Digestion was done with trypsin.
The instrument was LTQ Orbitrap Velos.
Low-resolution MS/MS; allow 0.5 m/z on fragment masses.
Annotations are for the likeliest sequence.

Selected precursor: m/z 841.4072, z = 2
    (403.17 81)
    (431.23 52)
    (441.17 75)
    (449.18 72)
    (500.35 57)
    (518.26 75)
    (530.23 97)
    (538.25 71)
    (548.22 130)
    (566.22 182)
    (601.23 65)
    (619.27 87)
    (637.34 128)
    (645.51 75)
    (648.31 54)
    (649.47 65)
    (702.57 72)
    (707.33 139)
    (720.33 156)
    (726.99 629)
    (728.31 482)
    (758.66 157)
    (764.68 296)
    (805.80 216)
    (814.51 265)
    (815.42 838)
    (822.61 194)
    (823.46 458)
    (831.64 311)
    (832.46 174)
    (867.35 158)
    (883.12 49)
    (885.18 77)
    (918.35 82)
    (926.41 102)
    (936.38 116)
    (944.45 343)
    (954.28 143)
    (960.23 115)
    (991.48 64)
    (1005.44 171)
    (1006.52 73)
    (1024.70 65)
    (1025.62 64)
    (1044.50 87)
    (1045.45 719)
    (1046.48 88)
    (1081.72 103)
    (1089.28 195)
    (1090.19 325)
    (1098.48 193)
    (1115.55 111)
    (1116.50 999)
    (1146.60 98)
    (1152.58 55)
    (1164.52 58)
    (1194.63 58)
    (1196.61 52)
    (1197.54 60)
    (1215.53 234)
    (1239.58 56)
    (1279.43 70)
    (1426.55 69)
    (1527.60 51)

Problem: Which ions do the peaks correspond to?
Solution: 403.17 is y3+, 449.18 is b4-H2O+, 500.35 is y4-H2O+, 518.26 is y4+, 538.25 is a5+, 548.22 is b5-H2O+, 566.22 is b5+, 619.27 is b6-H2O+, 637.34 is b6+, 707.33 is y13-H2O++, 720.33 is b7-H2O+, 728.31 is y6+, 815.42 is y7+, 867.35 is b8+, 926.41 is y8-H2O+, 936.38 is b9-H2O+, 944.45 is y8+, 954.28 is b9+, 1045.45 is y9+, 1046.48 is y9+ M+1, 1098.48 is y10-H2O+, 1116.50 is y10+, 1164.52 is b11+, 1197.54 is y11-H2O+, 1215.53 is y11+, 1279.43 is b12+, 1426.55 is b13+, 1527.60 is b14+

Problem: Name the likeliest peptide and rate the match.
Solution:
1) YSSEVATESPLDFTK(+8.01)	99%

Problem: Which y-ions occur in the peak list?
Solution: y3, y4, y6, y7, y8, y9, y10 and y11.

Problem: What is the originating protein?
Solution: Nucleolar complex protein 3 homolog (NOC3L, Q8WTT2), residues 779 to 793.

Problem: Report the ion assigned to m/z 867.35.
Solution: The peak at m/z 867.35 is b8+: the first 8 residues (YSSEVATE), charge 1+.

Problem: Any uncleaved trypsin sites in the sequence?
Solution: Zero missed sites.